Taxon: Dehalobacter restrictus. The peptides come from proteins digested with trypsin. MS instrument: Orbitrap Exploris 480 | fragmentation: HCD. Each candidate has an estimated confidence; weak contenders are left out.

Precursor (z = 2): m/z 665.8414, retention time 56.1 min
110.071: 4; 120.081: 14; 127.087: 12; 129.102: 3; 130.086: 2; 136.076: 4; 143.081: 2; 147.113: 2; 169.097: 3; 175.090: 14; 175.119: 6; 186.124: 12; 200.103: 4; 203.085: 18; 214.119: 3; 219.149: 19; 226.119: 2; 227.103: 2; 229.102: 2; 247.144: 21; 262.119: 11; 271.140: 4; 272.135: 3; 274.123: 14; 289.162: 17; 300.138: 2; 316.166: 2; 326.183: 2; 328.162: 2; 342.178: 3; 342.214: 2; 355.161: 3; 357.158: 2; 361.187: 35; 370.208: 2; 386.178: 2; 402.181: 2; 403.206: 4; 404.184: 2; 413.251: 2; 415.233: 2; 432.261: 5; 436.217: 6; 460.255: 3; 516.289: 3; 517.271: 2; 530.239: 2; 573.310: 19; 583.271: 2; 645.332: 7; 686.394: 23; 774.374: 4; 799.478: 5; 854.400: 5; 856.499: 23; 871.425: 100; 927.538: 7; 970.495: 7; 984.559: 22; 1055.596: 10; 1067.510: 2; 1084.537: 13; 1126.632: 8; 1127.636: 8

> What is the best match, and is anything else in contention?
* VFNVPEQLDNR [0.99]

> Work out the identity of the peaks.
175.119 -> y1 | 289.162 -> y2 | 404.184 -> y3 | 517.271 -> y4 | 645.332 -> y5 | 774.374 -> y6 | 871.425 -> y7 | 436.217 -> y7^2 | 970.495 -> y8 | 1084.537 -> y9 | 247.144 -> b2 | 361.187 -> b3 | 460.255 -> b4 | 272.135 -> y2-NH3 | 386.178 -> y3-H2O | 854.400 -> y7-NH3 | 1067.510 -> y9-NH3 | 219.149 -> a2 | 432.261 -> a4 | 186.124 -> int(NV-CO) | 214.119 -> int(NV) | 227.103 -> int(PE) | 262.119 -> int(FN) | 355.161 -> int(PEQ) | 583.271 -> int(PEQLD) | 120.081 -> immonium F
Probably co-isolated: AMAAGAGIIGINNR, 2+, precursor 664.86. Ions: 203.085 -> b2 | 274.123 -> b3 | 402.181 -> b5 | 403.206 -> y3 | 516.289 -> y4 | 530.239 -> b7 | 573.310 -> y5 | 686.394 -> y6 | 799.478 -> y7 | 856.499 -> y8 | 927.538 -> y9 | 984.559 -> y10 | 1055.596 -> y11 | 1126.632 -> y12